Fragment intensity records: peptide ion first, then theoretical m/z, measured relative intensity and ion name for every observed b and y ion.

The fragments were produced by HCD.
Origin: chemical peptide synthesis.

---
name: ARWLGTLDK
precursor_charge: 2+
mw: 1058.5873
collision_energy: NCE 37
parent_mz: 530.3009
m_z: [147.113,228.146,262.140,343.193,375.224,414.225,476.271,527.309,533.293,584.330,646.377,685.378,798.462,832.456,913.489]
intensity: [66,17,73,4,12,6,6,20,16,28,8,81,38,12,100]
ion: ["y1","b2","y2","b6^2","y3","b3","y4","b4","y5","b5","y6","b6","b7","y7","b8"]

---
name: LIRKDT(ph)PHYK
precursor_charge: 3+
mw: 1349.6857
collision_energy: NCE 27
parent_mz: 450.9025
m_z: [147.113,272.648,310.176,313.703,404.210,447.235,521.266,544.288,602.797,619.308]
intensity: [38,43,55,35,57,22,21,100,32,31]
ion: ["y1","y4^2","y2","b5^2","b6^2","y3","b8^2","y4","b9^2","y9^2"]

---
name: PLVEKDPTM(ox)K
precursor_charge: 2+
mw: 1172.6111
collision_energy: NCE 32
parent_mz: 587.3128
m_z: [147.113,211.144,294.148,310.213,368.189,395.196,432.710,439.255,482.244,492.249,514.260,538.786,567.350,607.276,682.377,735.371,864.413,880.477,963.482,1027.513,1076.566]
intensity: [12,100,15,25,3,4,3,17,19,87,3,18,10,16,46,21,38,3,62,3,13]
ion: ["y1","b2","y2","b3","y6^2","y3","y7^2","b4","y8^2","y4","b9^2","y9^2","b5","y5","b6","y6","y7","b8","y8","b9","y9"]

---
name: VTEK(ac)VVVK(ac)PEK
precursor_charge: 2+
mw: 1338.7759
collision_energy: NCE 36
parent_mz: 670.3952
m_z: [147.113,201.123,276.155,373.208,500.271,543.314,599.340,642.382,698.408,741.451,840.519,1010.624,1139.667]
intensity: [10,10,6,100,14,39,5,19,3,41,31,10,7]
ion: ["y1","b2","y2","y3","b4","y4","b5","y5","b6","y6","y7","y8","y9"]

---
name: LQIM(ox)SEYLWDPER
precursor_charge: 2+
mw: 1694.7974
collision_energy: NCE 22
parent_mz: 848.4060
m_z: [175.119,242.150,355.234,401.214,502.269,516.241,589.301,702.321,718.344,727.835,791.864,815.405,881.407,978.468,994.491,1107.510,1180.571,1194.543,1295.598,1341.578,1454.662]
intensity: [6,100,29,94,29,94,6,65,18,82,18,35,24,41,29,18,35,53,29,59,71]
ion: ["y1","b2","b3","y3","b4","y4","b5","y5","b6","y11^2","y12^2","y6","b7","y7","b8","y8","b9","y9","b10","y10","y11"]

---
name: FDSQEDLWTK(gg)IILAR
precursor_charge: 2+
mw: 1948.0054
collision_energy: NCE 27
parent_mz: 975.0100
m_z: [175.119,246.156,263.103,359.240,472.324,478.193,585.408,607.236,722.263,736.417,800.446,827.546,835.347,843.962,928.594,1021.426,1114.673,1122.474,1227.757,1342.784,1364.612,1471.827,1477.696,1590.780]
intensity: [18,26,12,48,37,10,24,13,18,4,4,30,21,40,83,15,100,7,30,46,6,25,9,6]
ion: ["y1","y2","b2","y3","y4","b4","y5","b5","b6","y11^2","y12^2","y6","b7","y13^2","y7","b8","y8","b9","y9","y10","b10","y11","b11","b12"]

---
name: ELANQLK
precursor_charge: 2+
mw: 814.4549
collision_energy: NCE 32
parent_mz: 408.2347
m_z: [147.113,243.134,260.197,287.171,343.713,388.255,502.298,573.336,686.420]
intensity: [27,5,27,2,2,13,45,100,5]
ion: ["y1","b2","y2","y5^2","y6^2","y3","y4","y5","y6"]

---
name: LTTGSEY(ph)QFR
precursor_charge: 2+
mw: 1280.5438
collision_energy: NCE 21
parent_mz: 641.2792
m_z: [175.119,215.139,316.187,322.187,373.208,450.246,455.179,460.240,483.689,534.213,584.737,589.283,693.276,822.318,909.350,966.372,1067.419,1107.439,1168.467]
intensity: [3,21,2,3,4,3,4,2,3,100,27,2,10,9,15,30,40,2,4]
ion: ["y1","b2","b3","y2","b4","y3","y6^2","b5","y7^2","y8^2","y9^2","b6","y4","y5","y6","y7","y8","b9","y9"]

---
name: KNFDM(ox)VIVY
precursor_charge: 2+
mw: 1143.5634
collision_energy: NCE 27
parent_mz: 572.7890
m_z: [182.081,281.150,326.642,376.176,390.214,432.718,482.252,505.241,652.276,751.344,864.428,963.497]
intensity: [63,48,11,13,2,12,2,5,27,99,100,47]
ion: ["y1","y2","b5^2","b6^2","b3","b7^2","b8^2","b4","b5","b6","b7","b8"]